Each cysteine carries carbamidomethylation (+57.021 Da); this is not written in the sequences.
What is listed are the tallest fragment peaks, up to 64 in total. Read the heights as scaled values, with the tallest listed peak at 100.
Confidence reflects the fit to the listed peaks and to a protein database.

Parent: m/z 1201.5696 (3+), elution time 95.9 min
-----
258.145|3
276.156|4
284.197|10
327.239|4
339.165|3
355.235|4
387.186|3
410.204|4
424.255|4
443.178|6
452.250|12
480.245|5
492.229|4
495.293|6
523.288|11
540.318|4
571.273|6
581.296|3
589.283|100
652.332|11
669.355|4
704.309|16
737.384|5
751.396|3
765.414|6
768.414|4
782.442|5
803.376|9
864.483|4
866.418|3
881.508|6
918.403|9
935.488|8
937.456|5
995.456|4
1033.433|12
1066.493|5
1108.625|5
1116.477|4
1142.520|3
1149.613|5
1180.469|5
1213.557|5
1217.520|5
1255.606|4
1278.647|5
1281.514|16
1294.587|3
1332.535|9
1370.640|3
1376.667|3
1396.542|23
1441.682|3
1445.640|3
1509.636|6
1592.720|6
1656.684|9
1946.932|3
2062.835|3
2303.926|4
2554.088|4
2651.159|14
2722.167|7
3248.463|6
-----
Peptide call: LGLANAELVAPHLGNFAEEFLDTM(+15.99)DDVDPSEEK
Certainty: near certain, 99%
Calculated mass: 3601.6770 Da; Error: +2.8 ppm; Share of listed intensity explained: 76%; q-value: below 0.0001; From protein: Importin N-terminal domain-containing protein (SMACR_02551, A0A8S8ZGY0); Position in protein: 828-860; Organism: Sordaria macrospora
Fragment matches:
-----
258.145|3 = y_2-H2O+
276.156|4 = y_2+
284.197|10 = b_3+
327.239|4 = a_4+
339.165|3 = ?
355.235|4 = b_4+
387.186|3 = y_3-H2O+
410.204|4 = ?
424.255|4 = ?
443.178|6 = PSEE internal
452.250|12 = b_5-NH3+
480.245|5 = ?
492.229|4 = y_4+
495.293|6 = ?
523.288|11 = b_6-NH3+
540.318|4 = b_6+
571.273|6 = y_5-H2O+
581.296|3 = ?
589.283|100 = y_5+
652.332|11 = b_7-NH3+
669.355|4 = b_7+
704.309|16 = y_6+
737.384|5 = ?
751.396|3 = ?
765.414|6 = b_8-NH3+
768.414|4 = ?
782.442|5 = b_8+
803.376|9 = y_7+
864.483|4 = b_9-NH3+
866.418|3 = ?
881.508|6 = b_9+
918.403|9 = y_8+
935.488|8 = ?
937.456|5 = ?
995.456|4 = ?
1033.433|12 = y_9+
1066.493|5 = ?
1108.625|5 = ?
1116.477|4 = y_10-CH4SO+
1142.520|3 = ?
1149.613|5 = ?
1180.469|5 = y_10+
1213.557|5 = ?
1217.520|5 = y_11-CH4SO+
1255.606|4 = ?
1278.647|5 = ?
1281.514|16 = y_11+
1294.587|3 = ?
1332.535|9 = y_12-CH4SO+
1370.640|3 = ?
1376.667|3 = ?
1396.542|23 = y_12+
1441.682|3 = b_27-NH3++
1445.640|3 = ?
1509.636|6 = y_13+
1592.720|6 = ?
1656.684|9 = y_14+
1946.932|3 = ?
2062.835|3 = ?
2303.926|4 = y_20+
2554.088|4 = y_22+
2651.159|14 = y_23+
2722.167|7 = y_24+
3248.463|6 = y_29+
-----

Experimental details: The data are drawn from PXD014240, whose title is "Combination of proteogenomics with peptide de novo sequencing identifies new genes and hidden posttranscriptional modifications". The specimen is from Sordaria macrospora. Conditions of this sample: strain: R19027 (wild type); genotype: wild type; genome: PRJNA391581; material: mycelium; time: 7 days; medium: BMM liquid medium; method: trypsin digestion, pH 8. Proteolysis was carried out with trypsin.